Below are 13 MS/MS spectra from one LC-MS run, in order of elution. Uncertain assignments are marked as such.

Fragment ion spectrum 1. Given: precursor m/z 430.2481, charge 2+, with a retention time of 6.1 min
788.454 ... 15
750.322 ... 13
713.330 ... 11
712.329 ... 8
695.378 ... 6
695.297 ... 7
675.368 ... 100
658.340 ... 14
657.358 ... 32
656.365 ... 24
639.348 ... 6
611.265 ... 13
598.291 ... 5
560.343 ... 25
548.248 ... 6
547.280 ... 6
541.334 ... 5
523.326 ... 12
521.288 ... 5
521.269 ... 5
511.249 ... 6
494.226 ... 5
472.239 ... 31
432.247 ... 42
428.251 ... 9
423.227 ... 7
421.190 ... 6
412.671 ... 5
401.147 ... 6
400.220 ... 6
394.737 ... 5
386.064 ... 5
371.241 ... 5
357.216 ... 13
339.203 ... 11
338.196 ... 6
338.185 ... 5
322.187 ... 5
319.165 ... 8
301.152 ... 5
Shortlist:
* AIDKLDGK (95%)
Marked peaks:
m/z 301.152: y3-H2O
m/z 319.165: y3
m/z 338.185: y6^2
m/z 357.216: internal-IDK
m/z 394.737: y7^2
m/z 428.251: b4
m/z 432.247: y4
m/z 472.239: internal-DKLD
m/z 523.326: b5-H2O
m/z 541.334: b5
m/z 560.343: y5
m/z 656.365: b6
m/z 657.358: y6-H2O
m/z 658.340: y6-NH3
m/z 675.368: y6
m/z 695.378: b7-H2O
m/z 788.454: y7

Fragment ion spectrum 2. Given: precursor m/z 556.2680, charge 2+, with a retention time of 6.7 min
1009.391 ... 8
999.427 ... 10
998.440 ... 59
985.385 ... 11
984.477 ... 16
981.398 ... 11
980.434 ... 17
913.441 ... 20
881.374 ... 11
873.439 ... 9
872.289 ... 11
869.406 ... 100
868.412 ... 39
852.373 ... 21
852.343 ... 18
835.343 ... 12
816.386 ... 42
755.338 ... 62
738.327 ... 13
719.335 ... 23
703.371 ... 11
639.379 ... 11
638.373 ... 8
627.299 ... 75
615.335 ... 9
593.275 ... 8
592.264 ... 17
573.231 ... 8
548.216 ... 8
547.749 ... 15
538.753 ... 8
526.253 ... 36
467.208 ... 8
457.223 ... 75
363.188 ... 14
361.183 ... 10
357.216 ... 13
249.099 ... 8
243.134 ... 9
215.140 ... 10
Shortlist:
* IENQTYSEK (95%)
Marked peaks:
m/z 215.140: a2
m/z 243.134: b2
m/z 363.188: y3
m/z 526.253: y4
m/z 547.749: parent-NH3^2
m/z 627.299: y5
m/z 738.327: y6-NH3
m/z 852.373: y7-NH3
m/z 869.406: y7
m/z 980.434: y8-H2O
m/z 998.440: y8

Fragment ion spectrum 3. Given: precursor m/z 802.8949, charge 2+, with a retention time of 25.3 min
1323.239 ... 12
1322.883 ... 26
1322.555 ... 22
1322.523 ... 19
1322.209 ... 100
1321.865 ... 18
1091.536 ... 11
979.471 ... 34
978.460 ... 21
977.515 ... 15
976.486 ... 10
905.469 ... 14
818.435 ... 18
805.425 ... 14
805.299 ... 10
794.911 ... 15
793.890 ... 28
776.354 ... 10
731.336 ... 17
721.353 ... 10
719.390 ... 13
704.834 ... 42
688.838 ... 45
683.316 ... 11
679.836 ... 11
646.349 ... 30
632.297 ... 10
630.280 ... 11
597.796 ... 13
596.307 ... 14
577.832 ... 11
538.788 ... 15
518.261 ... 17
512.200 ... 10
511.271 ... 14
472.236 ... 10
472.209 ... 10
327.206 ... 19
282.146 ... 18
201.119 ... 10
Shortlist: none found

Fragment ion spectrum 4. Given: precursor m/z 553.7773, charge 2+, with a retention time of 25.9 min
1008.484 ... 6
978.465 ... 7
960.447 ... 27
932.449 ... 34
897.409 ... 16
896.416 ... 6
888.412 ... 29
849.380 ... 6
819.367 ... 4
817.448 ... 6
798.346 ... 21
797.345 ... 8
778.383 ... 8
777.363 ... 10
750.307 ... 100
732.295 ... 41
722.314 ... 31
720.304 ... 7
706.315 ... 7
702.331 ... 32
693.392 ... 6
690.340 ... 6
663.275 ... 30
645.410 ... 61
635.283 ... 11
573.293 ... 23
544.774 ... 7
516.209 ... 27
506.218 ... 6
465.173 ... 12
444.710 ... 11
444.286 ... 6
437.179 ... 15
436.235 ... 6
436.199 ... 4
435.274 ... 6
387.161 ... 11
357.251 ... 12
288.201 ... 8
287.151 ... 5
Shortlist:
* RDDEFSPLK (90%)
Marked peaks:
m/z 357.251: y3
m/z 387.161: b3
m/z 444.286: y4
m/z 516.209: b4
m/z 544.774: parent-H2O^2
m/z 635.283: a5
m/z 663.275: b5
m/z 722.314: a6
m/z 732.295: b6-H2O
m/z 750.307: b6
m/z 932.449: y8-H2O
m/z 960.447: b8

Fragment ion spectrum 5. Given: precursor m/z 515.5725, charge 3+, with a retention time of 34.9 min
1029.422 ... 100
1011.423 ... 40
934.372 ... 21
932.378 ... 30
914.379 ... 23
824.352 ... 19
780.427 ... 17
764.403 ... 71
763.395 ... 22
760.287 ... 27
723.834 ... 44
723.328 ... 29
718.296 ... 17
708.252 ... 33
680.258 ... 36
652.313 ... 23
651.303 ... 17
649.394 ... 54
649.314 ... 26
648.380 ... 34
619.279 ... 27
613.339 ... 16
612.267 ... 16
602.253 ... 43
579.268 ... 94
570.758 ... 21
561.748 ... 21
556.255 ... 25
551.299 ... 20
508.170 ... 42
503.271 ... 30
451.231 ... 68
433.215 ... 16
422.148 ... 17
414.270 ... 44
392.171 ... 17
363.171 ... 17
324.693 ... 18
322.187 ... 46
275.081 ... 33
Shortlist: none found

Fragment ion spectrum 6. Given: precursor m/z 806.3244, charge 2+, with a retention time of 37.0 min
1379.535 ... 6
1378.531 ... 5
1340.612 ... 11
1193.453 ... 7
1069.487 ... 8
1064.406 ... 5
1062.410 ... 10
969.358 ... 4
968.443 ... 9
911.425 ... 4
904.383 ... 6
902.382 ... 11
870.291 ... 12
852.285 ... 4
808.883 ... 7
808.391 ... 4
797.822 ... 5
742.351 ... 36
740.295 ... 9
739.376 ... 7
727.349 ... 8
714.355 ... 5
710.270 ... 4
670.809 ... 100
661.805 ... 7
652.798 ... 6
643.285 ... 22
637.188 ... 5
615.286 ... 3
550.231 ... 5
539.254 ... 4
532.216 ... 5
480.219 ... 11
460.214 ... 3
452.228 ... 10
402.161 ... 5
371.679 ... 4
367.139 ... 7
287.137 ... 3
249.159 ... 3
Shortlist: unassigned

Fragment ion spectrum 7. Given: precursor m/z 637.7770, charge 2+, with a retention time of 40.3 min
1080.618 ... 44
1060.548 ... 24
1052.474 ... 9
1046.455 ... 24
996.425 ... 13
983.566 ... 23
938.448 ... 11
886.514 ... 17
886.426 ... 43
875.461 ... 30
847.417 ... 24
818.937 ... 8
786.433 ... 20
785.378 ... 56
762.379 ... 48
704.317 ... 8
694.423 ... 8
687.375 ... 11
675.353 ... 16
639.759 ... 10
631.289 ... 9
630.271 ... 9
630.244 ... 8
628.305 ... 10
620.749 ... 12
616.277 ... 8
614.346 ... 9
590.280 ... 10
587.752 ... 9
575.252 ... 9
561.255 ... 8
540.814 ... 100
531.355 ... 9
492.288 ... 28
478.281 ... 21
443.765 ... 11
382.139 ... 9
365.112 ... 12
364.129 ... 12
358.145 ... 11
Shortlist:
* NNC[Carbamidomethyl]TFC[Carbamidomethyl]GVFR (85%)
Marked peaks:
m/z 478.281: y4
m/z 785.378: y6
m/z 886.426: y7
m/z 1046.455: y8

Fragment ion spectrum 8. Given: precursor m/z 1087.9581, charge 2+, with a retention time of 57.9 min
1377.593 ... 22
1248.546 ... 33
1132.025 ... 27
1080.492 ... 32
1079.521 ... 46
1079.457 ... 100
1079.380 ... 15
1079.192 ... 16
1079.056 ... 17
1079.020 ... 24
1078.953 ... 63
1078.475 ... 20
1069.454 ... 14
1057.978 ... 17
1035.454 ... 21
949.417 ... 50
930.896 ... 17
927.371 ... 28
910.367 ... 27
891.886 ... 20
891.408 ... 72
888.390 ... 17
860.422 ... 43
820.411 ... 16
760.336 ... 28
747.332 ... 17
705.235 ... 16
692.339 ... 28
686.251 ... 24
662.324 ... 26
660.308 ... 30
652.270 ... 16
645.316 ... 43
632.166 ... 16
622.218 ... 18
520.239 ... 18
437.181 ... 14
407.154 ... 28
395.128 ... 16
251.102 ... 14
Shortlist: not identified

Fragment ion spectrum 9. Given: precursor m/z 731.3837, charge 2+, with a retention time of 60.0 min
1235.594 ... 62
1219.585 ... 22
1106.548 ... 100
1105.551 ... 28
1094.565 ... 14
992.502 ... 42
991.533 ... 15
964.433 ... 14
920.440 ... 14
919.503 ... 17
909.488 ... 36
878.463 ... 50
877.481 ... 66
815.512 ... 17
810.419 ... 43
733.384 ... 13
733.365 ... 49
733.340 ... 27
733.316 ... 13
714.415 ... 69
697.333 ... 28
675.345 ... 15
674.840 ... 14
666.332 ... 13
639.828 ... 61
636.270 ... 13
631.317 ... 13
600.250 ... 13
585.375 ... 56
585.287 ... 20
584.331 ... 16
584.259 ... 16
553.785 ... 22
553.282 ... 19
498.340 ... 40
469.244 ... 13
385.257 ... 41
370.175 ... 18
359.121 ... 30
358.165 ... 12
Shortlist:
* LDELLTSDVEISK (60%)
Marked peaks:
m/z 358.165: b3
m/z 584.331: b5
m/z 666.332: y12-NH3^2
m/z 674.840: y12^2
m/z 675.345: y12^2 M+1
m/z 878.463: y8
m/z 991.533: y9
Probably mixed in: LAPSNAVIIYDMR, charge 2, m/z 731.89; its peaks: y5 697.333, y6 810.419, y7 909.488, y9 1094.565

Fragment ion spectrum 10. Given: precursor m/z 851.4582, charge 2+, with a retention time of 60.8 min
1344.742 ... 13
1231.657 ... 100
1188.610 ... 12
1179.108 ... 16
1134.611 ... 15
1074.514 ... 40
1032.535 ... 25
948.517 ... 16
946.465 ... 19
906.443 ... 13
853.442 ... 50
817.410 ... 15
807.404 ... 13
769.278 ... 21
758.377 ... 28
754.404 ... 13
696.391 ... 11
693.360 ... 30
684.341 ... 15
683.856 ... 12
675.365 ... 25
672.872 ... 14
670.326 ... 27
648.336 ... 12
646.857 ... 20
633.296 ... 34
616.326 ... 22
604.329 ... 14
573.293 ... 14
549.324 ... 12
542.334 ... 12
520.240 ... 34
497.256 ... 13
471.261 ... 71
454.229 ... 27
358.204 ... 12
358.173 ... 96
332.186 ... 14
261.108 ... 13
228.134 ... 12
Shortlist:
* NSGVVPSISSVAAGDLTK (35%)
Marked peaks:
m/z 358.173: b4
m/z 604.329: y6
m/z 672.872: y14^2
m/z 675.365: y7
m/z 754.404: b8
m/z 948.517: y10
m/z 1344.742: y14

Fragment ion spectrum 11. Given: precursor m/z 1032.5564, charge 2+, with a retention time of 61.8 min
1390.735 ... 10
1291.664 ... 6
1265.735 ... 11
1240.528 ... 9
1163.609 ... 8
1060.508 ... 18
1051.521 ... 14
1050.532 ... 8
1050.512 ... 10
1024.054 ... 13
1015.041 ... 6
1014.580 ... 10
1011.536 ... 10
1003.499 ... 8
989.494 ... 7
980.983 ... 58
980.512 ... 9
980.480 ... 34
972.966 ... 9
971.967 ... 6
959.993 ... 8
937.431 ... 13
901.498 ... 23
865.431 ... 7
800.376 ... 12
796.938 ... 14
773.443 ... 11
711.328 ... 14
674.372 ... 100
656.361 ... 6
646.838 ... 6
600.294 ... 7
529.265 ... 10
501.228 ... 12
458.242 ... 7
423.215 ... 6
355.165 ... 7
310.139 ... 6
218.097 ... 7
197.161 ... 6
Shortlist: not identified

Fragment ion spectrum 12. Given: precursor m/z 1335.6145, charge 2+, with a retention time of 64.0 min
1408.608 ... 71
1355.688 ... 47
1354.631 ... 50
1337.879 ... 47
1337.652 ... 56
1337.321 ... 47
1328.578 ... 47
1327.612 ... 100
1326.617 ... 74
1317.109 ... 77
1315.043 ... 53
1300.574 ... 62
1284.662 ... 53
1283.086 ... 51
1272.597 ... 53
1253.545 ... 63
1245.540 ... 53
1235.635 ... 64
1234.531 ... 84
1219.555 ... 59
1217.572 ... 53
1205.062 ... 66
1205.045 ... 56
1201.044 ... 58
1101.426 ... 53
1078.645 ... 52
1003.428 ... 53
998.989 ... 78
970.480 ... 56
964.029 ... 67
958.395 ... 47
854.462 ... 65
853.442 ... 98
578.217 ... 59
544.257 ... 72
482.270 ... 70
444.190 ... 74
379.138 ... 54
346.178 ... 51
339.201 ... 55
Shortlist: no peptide assigned

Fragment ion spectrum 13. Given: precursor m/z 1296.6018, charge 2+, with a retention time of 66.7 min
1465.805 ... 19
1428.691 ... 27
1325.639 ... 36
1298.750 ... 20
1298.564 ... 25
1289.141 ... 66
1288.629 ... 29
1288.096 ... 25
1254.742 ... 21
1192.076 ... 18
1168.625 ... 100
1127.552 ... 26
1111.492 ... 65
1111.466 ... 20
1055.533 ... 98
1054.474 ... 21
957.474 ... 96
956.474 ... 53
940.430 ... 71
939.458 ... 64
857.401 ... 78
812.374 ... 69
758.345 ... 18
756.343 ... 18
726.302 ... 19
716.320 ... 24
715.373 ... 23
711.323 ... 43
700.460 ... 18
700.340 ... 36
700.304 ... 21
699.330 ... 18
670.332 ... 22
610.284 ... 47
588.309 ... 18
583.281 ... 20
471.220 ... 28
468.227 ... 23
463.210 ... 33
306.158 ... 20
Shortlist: no reliable match

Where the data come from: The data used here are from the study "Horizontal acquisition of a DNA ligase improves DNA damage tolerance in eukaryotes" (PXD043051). The sample is from Adineta vaga. The sample: material: whole animal soluble protein extract. Digestion enzyme: trypsin. MS/MS acquired on timsTOF Pro.